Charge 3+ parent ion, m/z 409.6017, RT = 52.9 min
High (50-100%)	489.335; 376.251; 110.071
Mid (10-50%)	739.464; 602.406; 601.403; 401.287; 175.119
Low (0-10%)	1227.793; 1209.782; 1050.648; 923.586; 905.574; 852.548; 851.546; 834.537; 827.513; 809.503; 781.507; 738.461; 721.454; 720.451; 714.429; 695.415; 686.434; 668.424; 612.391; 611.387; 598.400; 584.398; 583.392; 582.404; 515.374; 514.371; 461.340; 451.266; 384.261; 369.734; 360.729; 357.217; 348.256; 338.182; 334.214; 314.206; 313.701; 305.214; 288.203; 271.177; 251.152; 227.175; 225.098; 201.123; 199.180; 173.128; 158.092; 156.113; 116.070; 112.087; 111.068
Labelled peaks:
175.119  y1 +R
288.203  y2 +L
401.287  y3 +L
514.371  y4 +L
601.403  y5 +S
738.461  y6 +H
369.734  y6++
851.546  y7 +L
376.251  b1 +(tmtpro)-A
489.335  b2 +L
313.701  b3++ +H
357.217  b4++ +S
158.092  y1-NH3
271.177  y2-NH3
384.261  y3-NH3
583.392  y5-H2O
720.451  y6-H2O
360.729  y6-H2O++
695.415  b4-H2O
348.256  a1
461.340  a2
598.400  a3
173.128  SL-CO internal
199.180  LL-CO internal
201.123  SL internal
225.098  HS internal
227.175  LL internal
251.152  LH internal
314.206  SLL internal
338.182  LHS internal
451.266  LHSL internal
110.071  imm(H)
112.087  imm(R-NH3)
305.214  whole tag
Proposed sequence: (tmtpro)-ALHSLLLR
Chance of being right: 0.99
Runners-up: none
Modified residues: a TMTpro tag on the N-terminus
Theoretical neutral mass: 1225.7831 Da
Backbone bonds with an ion: 7 of 7
Precursor neutral mass: 1225.783 Da
Order not shown by the fragments: none

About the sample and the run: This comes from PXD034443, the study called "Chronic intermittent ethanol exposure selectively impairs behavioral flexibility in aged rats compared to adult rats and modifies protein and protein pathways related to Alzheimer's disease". The biological material was derived from Rattus norvegicus. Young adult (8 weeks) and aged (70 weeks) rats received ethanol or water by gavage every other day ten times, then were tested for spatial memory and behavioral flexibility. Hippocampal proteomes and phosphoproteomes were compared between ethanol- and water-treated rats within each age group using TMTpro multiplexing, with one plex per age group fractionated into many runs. Sample details: material: hippocampus; time: aged (70 weeks old at start); tmt mix: ethanol gavage and water gavage rats; fraction: 22. Digestion protease: trypsin. Note that the instrument was Q Exactive HF.